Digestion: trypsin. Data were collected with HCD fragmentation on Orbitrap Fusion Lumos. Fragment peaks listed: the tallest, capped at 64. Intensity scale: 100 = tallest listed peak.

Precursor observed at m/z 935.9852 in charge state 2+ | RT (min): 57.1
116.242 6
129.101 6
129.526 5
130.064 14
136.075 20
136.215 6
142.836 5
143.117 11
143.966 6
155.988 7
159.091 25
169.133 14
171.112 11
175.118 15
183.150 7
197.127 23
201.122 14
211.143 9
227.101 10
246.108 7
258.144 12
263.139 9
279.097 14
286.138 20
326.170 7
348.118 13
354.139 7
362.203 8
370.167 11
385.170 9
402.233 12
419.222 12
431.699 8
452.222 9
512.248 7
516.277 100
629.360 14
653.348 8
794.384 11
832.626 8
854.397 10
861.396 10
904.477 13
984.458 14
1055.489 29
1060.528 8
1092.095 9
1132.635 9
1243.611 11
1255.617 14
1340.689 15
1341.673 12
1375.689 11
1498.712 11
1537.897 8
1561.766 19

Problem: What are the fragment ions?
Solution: y1-H2O at 129.10, immonium W at 159.09, a2 at 169.13, b2 at 197.13, y2-NH3 at 258.14, y3 at 362.20, y4 at 419.22, int(PIWD) at 512.25, y5 at 516.28, y6 at 629.36, b7 at 854.40, y8 at 904.48, y11-NH3 at 1243.61, y12 at 1375.69, y13 at 1561.77

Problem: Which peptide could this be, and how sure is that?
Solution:
* VPIWDQDIQFLPGSQK, probability 0.99